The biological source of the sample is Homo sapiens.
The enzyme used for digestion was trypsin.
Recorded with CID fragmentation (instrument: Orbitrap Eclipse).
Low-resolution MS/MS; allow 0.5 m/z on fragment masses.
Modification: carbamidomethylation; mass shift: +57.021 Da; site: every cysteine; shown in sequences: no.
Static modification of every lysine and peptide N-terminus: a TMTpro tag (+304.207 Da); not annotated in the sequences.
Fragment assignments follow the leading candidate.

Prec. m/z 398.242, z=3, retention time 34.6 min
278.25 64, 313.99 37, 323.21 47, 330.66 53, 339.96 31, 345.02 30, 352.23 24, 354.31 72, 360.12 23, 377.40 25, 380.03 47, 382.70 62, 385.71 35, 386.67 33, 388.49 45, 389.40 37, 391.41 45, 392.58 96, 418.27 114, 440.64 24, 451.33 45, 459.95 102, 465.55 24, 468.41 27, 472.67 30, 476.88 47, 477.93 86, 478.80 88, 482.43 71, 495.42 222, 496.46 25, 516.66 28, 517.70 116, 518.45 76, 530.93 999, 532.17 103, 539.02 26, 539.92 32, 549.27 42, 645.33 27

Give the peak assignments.
b7^2 (530.93), b6^2 (495.42), b1 (418.27), b5^2 (459.95), precursor-H2O^3 (392.58), y5 (549.27)

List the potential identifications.
#1 ILLHHAAN | 0.98

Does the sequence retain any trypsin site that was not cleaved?
Missed cleavages: none.